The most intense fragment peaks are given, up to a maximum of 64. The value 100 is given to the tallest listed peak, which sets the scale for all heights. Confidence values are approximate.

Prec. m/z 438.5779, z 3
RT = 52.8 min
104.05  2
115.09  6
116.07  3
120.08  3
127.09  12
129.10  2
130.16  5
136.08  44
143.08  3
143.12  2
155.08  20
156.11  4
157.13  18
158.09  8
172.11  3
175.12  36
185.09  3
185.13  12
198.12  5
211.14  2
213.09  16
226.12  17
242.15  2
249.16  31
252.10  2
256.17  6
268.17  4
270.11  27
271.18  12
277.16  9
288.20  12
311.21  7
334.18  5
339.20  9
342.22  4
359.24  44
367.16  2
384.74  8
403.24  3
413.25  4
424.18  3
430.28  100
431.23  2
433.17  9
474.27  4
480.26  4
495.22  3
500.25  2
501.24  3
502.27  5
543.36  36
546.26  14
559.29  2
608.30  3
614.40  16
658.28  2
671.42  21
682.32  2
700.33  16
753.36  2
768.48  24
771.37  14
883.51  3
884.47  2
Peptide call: LYGPDPGALAALR
Match confidence: 99%
Mods: none; Theoretical neutral mass: 1312.7139 Da; Backbone bonds with an ion: 11 of 12; Measured neutral mass: 1312.712 Da; Order not shown by the fragments: L1-Y2
Assignments: 115.09 = int. AA-28 | 127.09 = int. GP-28 | 136.08 = immonium Y | 143.08 = int. AA | 155.08 = int. GP | 157.13 = int. AL-28 | 158.09 = y1-17 | 175.12 = y1 | 185.09 = int. PD-28 | 185.13 = int. AL | 213.09 = int. PD | 226.12 = int. PGA | 242.15 = int. GAL | 249.16 = a2 | 256.17 = int. ALA | 270.11 = int. GPD | 271.18 = y2-17 | 277.16 = b2 | 288.20 = y2 | 334.18 = b3 | 339.20 = int. PGAL | 342.22 = y3-17 | 359.24 = y3 | 367.16 = int. GPDP | 384.74 = y8(2+) | 403.24 = a4 | 413.25 = y4-17 | 430.28 = y4 | 431.23 = b4 | 433.17 = int. YGPD | 543.36 = y5 | 546.26 = b5 | 614.40 = y6 | 671.42 = y7 | 682.32 = b7-18 | 700.33 = b7 | 753.36 = b8-18 | 768.48 = y8 | 771.37 = b8 | 883.51 = y9

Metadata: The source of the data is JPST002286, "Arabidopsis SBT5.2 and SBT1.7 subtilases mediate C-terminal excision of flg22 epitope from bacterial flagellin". Experimental condition: organism: Arabidopsis thaliana; strain: Columbia; material: submerged culture medium; genotype: wild type; medium: B5 liquid medium with 1% sucrose; extract: Lys-C/trypsin digest. Cleavage enzyme: trypsin. Instrument used: Q Exactive. Fragmentation used: HCD.